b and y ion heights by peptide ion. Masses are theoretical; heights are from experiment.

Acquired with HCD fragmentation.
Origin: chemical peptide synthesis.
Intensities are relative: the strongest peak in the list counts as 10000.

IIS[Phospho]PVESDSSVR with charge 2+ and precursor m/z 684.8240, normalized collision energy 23
    [175.119,500] = y(1)
    [227.175,4199] = b(2)
    [361.219,300] = y(3)
    [394.174,8901] = b(3)
    [448.251,1300] = y(4)
    [488.241,2200] = y(9)^2+
    [563.278,800] = y(5)
    [571.740,5400] = y(10)^2+
    [590.295,1700] = b(5)
    [628.282,2100] = y(11)^2+
    [650.310,4299] = y(6)
    [719.338,1300] = b(6)
    [779.353,4600] = y(7)
    [878.421,1400] = y(8)
    [921.396,400] = b(8)
    [975.474,10000] = y(9)
    [1142.473,7700] = y(10)

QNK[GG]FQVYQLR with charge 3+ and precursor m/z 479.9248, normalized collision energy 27
    [175.119,600] = y(1)
    [243.109,300] = b(2)
    [288.203,900] = y(2)
    [290.166,1100] = y(4)^2+
    [316.661,400] = b(4)^2+
    [339.700,100] = y(5)^2+
    [380.690,400] = b(5)^2+
    [416.262,2800] = y(3)
    [430.225,200] = b(6)^2+
    [485.247,200] = b(3)
    [579.325,10000] = y(4)
    [598.333,100] = y(8)^2+
    [632.315,600] = b(4)
    [678.393,5498] = y(5)
    [760.374,500] = b(5)
    [806.452,1200] = y(6)
    [859.442,200] = b(6)
    [953.520,300] = y(7)

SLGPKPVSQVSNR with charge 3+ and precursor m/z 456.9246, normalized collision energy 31
    [175.119,1400] = y(1)
    [201.123,3799] = b(2)
    [238.135,100] = y(4)^2+
    [242.150,200] = b(5)^2+
    [258.145,800] = b(3)
    [289.162,900] = y(2)
    [290.676,100] = b(6)^2+
    [340.211,200] = b(7)^2+
    [376.194,10000] = y(3)
    [383.727,200] = b(8)^2+
    [443.741,600] = y(8)^2+
    [475.262,8198] = y(4)
    [483.293,500] = b(5)
    [507.788,800] = y(9)^2+
    [556.315,100] = y(10)^2+
    [580.345,500] = b(6)
    [584.825,3501] = y(11)^2+
    [603.321,2000] = y(5)
    [641.367,200] = y(12)^2+
    [679.414,2000] = b(7)
    [690.353,2300] = y(6)
    [766.446,1899] = b(8)
    [789.421,600] = y(7)
    [886.474,9702] = y(8)
    [894.504,1400] = b(9)
    [1014.569,500] = y(9)

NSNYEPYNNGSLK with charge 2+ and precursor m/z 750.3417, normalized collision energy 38
    [147.113,1200] = y(1)
    [202.082,10000] = b(2)
    [260.197,1000] = y(2)
    [316.125,3601] = b(3)
    [347.229,900] = y(3)
    [404.250,2300] = y(4)
    [446.730,600] = y(8)^2+
    [479.188,1400] = b(4)
    [518.293,2700] = y(5)
    [632.336,3301] = y(6)
    [795.400,1600] = y(7)
    [892.452,9702] = y(8)
    [1021.495,1100] = y(9)
    [1184.558,400] = y(10)

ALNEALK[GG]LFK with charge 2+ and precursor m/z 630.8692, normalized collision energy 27
    [147.113,2800] = y(1)
    [185.128,4099] = b(2)
    [294.181,3000] = y(2)
    [299.171,2300] = b(3)
    [407.265,2800] = y(3)
    [428.214,2000] = b(4)
    [481.787,400] = y(7)^2+
    [499.251,1801] = b(5)
    [538.809,6201] = y(8)^2+
    [595.351,2000] = y(9)^2+
    [612.335,1100] = b(6)
    [649.403,4500] = y(4)
    [762.487,5400] = y(5)
    [833.524,7900] = y(6)
    [854.473,1100] = b(7)
    [962.567,4900] = y(7)
    [967.557,900] = b(8)
    [1076.610,10000] = y(8)
    [1114.625,1400] = b(9)
    [1189.694,200] = y(9)

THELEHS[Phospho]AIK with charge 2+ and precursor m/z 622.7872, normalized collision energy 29
    [147.113,2600] = y(1)
    [239.114,10000] = b(2)
    [368.156,3201] = b(3)
    [481.241,1100] = b(4)
    [572.263,800] = y(9)^2+
    [610.283,1500] = b(5)
    [877.418,1700] = y(7)
    [1006.461,1600] = y(8)

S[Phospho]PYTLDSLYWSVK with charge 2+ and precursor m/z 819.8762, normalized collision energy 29
    [147.113,1100] = y(1)
    [246.181,700] = y(2)
    [265.058,700] = b(2)
    [333.213,2000] = y(3)
    [428.122,2700] = b(3)
    [519.293,1801] = y(4)
    [529.169,800] = b(4)
    [682.356,1801] = y(5)
    [795.440,700] = y(6)
    [882.472,2300] = y(7)
    [997.499,3899] = y(8)
    [1110.583,4600] = y(9)
    [1211.631,10000] = y(10)
    [1374.694,700] = y(11)

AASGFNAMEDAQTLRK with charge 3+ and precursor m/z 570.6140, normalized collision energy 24
    [143.081,1500] = b(2)
    [230.114,300] = b(3)
    [358.724,100] = y(6)^2+
    [480.759,100] = y(8)^2+
    [517.346,100] = y(4)
    [546.279,600] = y(9)^2+
    [581.798,500] = y(10)^2+
    [638.819,1700] = y(11)^2+
    [712.354,1200] = y(12)^2+
    [716.441,200] = y(6)
    [740.864,2800] = y(13)^2+
    [784.380,10000] = y(14)^2+
    [819.899,800] = y(15)^2+
    [831.468,100] = y(7)
    [960.511,200] = y(8)
    [1091.551,200] = y(9)

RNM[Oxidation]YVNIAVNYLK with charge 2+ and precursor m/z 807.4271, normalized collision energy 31
    [147.113,5835] = y(1)
    [260.197,5835] = y(2)
    [397.684,1666] = b(6)^2+
    [423.260,4167] = y(3)
    [454.226,7500] = b(7)^2+
    [489.745,10000] = b(8)^2+
    [537.303,5000] = y(4)
    [539.279,4167] = b(9)^2+
    [596.301,1666] = b(10)^2+
    [636.372,1666] = y(5)
    [677.832,5835] = b(11)^2+
    [680.318,1666] = b(5)
    [707.409,2500] = y(6)
    [794.361,3333] = b(6)
    [907.445,4167] = b(7)
    [978.483,7500] = b(8)
    [1077.551,5835] = b(9)
    [1191.594,6665] = b(10)
    [1354.657,3333] = b(11)
    [1467.741,2500] = b(12)

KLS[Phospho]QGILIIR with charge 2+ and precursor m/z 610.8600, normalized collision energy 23
    [175.119,5801] = y(1)
    [242.186,6099] = b(2)
    [288.203,5098] = y(2)
    [401.287,2300] = y(3)
    [409.185,3201] = b(3)
    [514.371,7402] = y(4)
    [684.477,5601] = y(6)
    [707.349,3701] = b(6)
    [812.535,10000] = y(7)
    [820.433,2900] = b(7)
    [933.517,3701] = b(8)
    [979.534,9800] = y(8)
    [1046.601,5498] = b(9)
    [1092.618,2800] = y(9)

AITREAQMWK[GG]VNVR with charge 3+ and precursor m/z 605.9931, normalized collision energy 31
    [175.119,1801] = y(1)
    [185.128,1100] = b(2)
    [274.187,900] = y(2)
    [365.222,1200] = y(5)^2+
    [385.711,900] = b(7)^2+
    [388.230,3401] = y(3)
    [442.277,300] = b(4)
    [451.232,300] = b(8)^2+
    [458.262,2800] = y(6)^2+
    [487.299,10000] = y(4)
    [523.782,700] = y(7)^2+
    [544.271,600] = b(9)^2+
    [571.320,500] = b(5)
    [642.357,2200] = b(6)
    [665.340,1500] = b(10)^2+
    [714.874,400] = b(11)^2+
    [729.437,8799] = y(5)
    [765.902,300] = y(11)^2+
    [770.416,7300] = b(7)
    [816.425,5898] = y(12)^2+
    [872.967,500] = y(13)^2+
    [901.456,6299] = b(8)
    [915.516,5698] = y(6)
    [1046.556,1600] = y(7)
    [1087.535,2200] = b(9)